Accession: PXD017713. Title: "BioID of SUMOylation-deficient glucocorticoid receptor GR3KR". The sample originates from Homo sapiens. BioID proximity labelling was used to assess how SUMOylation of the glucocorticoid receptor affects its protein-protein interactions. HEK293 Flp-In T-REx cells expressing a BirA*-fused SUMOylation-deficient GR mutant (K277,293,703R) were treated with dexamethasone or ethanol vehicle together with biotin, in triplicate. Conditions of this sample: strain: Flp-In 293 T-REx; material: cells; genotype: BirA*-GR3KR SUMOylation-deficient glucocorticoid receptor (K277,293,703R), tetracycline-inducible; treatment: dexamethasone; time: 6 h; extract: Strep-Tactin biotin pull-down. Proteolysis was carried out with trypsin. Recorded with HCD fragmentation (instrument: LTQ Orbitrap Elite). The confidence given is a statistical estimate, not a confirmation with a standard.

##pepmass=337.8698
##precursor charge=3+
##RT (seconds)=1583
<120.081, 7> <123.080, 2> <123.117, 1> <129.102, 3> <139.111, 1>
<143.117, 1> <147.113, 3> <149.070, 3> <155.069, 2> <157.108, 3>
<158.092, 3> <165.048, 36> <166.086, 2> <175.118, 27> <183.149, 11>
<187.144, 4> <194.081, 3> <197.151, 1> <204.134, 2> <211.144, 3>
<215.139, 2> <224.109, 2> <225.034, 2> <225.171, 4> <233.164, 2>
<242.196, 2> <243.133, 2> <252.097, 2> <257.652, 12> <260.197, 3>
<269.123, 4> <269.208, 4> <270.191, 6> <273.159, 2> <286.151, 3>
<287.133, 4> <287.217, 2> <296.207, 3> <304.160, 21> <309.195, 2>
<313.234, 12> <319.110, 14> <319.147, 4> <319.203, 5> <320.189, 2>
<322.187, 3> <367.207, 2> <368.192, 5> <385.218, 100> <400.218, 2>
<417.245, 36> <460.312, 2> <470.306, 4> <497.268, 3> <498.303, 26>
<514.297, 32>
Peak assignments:
m/z 157.108: y1-H2O
m/z 158.092: y1-NH3
m/z 175.118: y1
m/z 183.149: LP-CO internal
m/z 211.144: LP internal
m/z 215.139: IE-CO internal
m/z 242.196: a2
m/z 243.133: IE internal
m/z 257.652: y4(2+)
m/z 270.191: b2
m/z 286.151: y2-H2O
m/z 287.133: y2-NH3
m/z 304.160: y2
m/z 367.207: b3-H2O
m/z 368.192: b3-NH3
m/z 385.218: b3
m/z 400.218: y3-NH3
m/z 417.245: y3
m/z 470.306: a4
m/z 497.268: y4-NH3
m/z 498.303: b4
m/z 514.297: y4
Candidate sequences:
  RLDLPIER [very strong]
Modifications: none | Explained intensity: 68% | From protein: CTP synthase 1 (CTPS1, P17812) | Location: 269-276 | Observed mass: 1010.588 Da | Residues whose order the peaks leave open: R1-L2